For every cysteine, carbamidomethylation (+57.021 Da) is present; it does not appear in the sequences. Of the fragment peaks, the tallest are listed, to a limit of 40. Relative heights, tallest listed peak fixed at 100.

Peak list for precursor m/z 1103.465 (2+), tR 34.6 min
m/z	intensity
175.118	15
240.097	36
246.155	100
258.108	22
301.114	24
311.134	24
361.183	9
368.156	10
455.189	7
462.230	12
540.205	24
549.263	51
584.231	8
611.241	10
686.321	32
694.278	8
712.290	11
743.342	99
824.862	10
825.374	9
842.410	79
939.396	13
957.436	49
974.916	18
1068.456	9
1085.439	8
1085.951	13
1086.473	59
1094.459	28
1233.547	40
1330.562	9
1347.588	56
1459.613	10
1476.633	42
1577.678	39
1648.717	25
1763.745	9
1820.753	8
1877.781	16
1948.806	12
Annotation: 246.16 = y2; 743.34 = y7; 842.41 = y8; 1086.47 = y10; 1347.59 = y12; 549.26 = y5; 957.44 = y9; 1476.63 = y13; 1233.55 = y11; 1577.68 = y14; 240.10 = b2-H2O; 686.32 = y6; 1094.46 = p-H2O 2+; 1648.72 = y15; 311.13 = b3-H2O; 540.21 = b6-H2O; 301.11 = int(AGGD); 258.11 = b2; 974.92 = y19 2+; 1877.78 = y18; 175.12 = y1; 939.40 = y18 2+; 462.23 = y4; 712.29 = b8-H2O; 1459.61 = y13-NH3; 611.24 = b7-H2O; 368.16 = b4-H2O; 824.86 = y15 2+; 361.18 = y3; 1763.75 = y16; 1330.56 = y12-NH3; 1820.75 = y17
Leading candidate: EQAGGDATENFEDVGHSTDAR (prob. 99%)
Intensity explained: 93%; Cleavages seen: 19 of 20; Species: Homo sapiens; Measured neutral mass: 2204.915 Da; Order taken from the database: E1-Q2

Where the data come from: The sample material stems from Homo sapiens. Sample conditions: material: retinal pigment epithelium, organelle-enriched fraction; clinical group: no AMD (Minnesota Grading System stage 1). The digest was prepared with trypsin. The instrument in this experiment was Orbitrap Fusion Lumos.